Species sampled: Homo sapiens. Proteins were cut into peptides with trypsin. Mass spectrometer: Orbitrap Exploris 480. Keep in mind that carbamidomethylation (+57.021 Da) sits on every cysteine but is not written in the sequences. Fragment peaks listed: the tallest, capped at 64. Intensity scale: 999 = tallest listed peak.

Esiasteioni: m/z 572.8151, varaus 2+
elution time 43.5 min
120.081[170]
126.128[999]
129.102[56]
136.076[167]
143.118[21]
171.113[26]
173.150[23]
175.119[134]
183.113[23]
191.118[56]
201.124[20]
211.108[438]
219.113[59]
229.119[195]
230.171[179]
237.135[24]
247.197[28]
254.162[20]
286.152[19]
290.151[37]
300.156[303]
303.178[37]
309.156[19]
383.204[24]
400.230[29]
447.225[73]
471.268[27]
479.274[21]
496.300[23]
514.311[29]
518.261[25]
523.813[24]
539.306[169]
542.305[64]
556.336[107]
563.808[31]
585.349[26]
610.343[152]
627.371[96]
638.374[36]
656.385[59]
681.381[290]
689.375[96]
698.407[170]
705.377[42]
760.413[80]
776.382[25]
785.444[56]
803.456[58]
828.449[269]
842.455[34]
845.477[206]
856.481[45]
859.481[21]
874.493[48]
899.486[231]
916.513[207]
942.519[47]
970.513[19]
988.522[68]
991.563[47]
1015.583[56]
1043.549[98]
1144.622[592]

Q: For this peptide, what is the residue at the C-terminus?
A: Arginine, written R.

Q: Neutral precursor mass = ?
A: Neutral mass: 1143.616 Da; formula: (m/z − 1.00728) × 2.

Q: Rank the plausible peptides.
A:
- [+42.0106]-SVAFAAPRQR (confident, 99%)

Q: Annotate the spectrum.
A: 120.081: F immonium; 143.118: int(VA-CO); 171.113: int(VA); 175.119: y1; 191.118: int(AF-CO); 201.124: a2; 211.108: b2-H2O; 219.113: int(AF); 229.119: b2; 254.162: int(PR); 286.152: y2-NH3; 290.151: int(AFA); 300.156: b3; 303.178: y2; 447.225: b4; 518.261: b5; 539.306: y4-NH3; 556.336: y4; 563.808: precursor-H2O++; 610.343: y5-NH3; 627.371: y5; 681.381: y6-NH3; 698.407: y6; 828.449: y7-NH3; 842.455: b8; 845.477: y7; 899.486: y8-NH3; 916.513: y8; 942.519: a9; 970.513: b9; 1015.583: y9; 1144.622: precursor

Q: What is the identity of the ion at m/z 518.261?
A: m/z 518.261 corresponds to b5, i.e. the first 5 residues (SVAFA), charge 1+.

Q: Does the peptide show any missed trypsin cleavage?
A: The sequence shows 1: after R8.

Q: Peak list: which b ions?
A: b2, b3, b4, b5, b8 and b9.

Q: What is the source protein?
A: Protein SSXT (SS18, Q15532), residues 2 to 11.